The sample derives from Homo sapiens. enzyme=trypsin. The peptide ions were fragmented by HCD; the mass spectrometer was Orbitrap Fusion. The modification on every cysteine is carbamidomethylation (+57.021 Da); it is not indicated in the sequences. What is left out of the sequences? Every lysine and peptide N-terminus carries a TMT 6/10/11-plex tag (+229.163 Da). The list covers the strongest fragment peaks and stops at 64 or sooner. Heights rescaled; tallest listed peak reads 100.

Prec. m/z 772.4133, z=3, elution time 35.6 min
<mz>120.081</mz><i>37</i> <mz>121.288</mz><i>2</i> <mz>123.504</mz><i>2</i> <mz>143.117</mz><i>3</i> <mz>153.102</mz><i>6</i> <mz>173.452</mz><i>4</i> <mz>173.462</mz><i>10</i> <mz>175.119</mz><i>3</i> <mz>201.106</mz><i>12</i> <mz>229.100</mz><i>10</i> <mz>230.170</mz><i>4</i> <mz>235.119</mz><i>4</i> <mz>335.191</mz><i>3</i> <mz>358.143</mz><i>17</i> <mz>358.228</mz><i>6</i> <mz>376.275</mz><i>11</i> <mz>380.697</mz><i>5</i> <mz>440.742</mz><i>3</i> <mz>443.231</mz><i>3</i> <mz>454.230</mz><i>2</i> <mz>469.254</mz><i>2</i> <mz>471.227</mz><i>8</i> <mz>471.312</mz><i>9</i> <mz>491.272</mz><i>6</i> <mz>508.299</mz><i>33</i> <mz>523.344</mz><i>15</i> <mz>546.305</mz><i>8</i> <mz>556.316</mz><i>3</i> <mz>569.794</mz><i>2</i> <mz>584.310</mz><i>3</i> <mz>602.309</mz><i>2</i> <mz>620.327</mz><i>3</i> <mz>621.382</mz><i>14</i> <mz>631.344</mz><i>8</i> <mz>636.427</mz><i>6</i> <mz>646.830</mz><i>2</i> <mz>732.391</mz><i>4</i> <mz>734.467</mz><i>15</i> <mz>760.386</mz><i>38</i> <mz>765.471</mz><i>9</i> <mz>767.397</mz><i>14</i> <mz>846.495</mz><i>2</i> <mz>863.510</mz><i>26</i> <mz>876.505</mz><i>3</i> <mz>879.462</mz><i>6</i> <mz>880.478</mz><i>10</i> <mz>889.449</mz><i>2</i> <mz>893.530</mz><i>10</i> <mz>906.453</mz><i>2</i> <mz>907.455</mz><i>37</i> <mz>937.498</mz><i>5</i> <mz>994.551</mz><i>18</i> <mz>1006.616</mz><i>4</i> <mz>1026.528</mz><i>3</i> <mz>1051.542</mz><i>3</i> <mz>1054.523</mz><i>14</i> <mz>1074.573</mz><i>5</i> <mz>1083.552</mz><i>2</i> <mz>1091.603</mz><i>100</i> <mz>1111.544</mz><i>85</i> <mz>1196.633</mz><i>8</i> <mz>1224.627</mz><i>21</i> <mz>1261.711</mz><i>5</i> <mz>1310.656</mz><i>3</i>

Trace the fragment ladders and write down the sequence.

The neutral mass is 2314.218 Da for the 3+ precursor at m/z 772.4133.

From the C-terminus, the y series, with water plus one proton (19.018) as its origin:
y1 175.119: +156.101 = R
y? 508.299: +333.180 = residues left unassigned
y? 621.382: +113.083 = L/I
y? 734.467: +113.085 = L/I
y? 863.510: +129.043 = E
y? 994.551: +131.041 = M
y? 1091.603: +97.052 = P
y? 1261.711: +170.108 = a gap that may be A + V, or G + L/I (this step gives no order)
Subtracting the last y ion from MH+: 1053.51 = residues left unassigned

Reading from the N-terminal end, the b series starts at a proton (1.007):
b1 358.228: +357.221 = Q with the terminal +229.16
b2 471.312: +113.084 = L/I
b3 631.344: +160.032 = C(+57.02)
b4 760.386: +129.042 = E
b5 907.455: +147.069 = F
b6 1054.523: +147.068 = F
b7 1111.544: +57.021 = G
b8 1224.627: +113.083 = L/I

Putting the steps together: QLCEFFGLPMELL<333.180>R. This is not a full sequence. Mass does not tell L from I, so L stands for either.

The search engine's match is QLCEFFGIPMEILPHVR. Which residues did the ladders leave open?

PHV accounts for the 333.180 gap (calc. 333.180).
The peptide's calculated mass is 2314.217 Da.

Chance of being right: 0.99
Peak assignments: y9 1091.603, b7 1111.544, b4 760.386, b5 907.455, immonium F 120.081, y4 508.299, y7 863.510, b8 1224.627, y8 994.551, int(PME) 358.143, y6 734.467, y5 621.382, b6 1054.523, int(PM-CO) 201.106, int(PM) 229.100, b2 471.312, y9++ 546.305, int(IPME) 471.227, b3 631.344, a8 1196.633, y4-NH3 491.272, a5 879.462, b1 358.228, y9-NH3 1074.573, y11 1261.711, intact tag 230.170, a4 732.391, int(PH) 235.119, int(PMEIL) 584.310, y1 175.119, a6 1026.528, b5-H2O 889.449, a7 1083.552